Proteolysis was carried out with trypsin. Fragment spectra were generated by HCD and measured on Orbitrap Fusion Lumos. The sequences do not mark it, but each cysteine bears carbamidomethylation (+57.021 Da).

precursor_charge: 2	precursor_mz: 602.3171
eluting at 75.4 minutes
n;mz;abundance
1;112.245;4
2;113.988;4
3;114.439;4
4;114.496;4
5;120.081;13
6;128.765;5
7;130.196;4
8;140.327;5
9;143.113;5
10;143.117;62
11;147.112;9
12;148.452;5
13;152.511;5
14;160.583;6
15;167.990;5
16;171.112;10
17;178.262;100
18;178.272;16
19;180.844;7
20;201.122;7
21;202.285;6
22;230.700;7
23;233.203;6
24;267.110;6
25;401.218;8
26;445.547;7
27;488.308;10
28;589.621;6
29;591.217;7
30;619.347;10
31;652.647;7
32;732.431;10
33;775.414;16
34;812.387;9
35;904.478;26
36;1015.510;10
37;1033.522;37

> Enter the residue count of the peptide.
A total of 11 residues.

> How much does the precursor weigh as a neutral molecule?
Neutral mass: 1202.620 Da; formula: (m/z − 1.00728) × 2.

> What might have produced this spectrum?
GIEGDLMDLIK
Est. probability: 99%

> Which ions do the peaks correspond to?
147.112 y1
488.308 y4
619.347 y5
732.431 y6
904.478 y8
1033.522 y9
171.112 b2
1015.510 y9-H2O
143.117 a2

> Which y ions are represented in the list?
y1, y4, y5, y6, y8 and y9.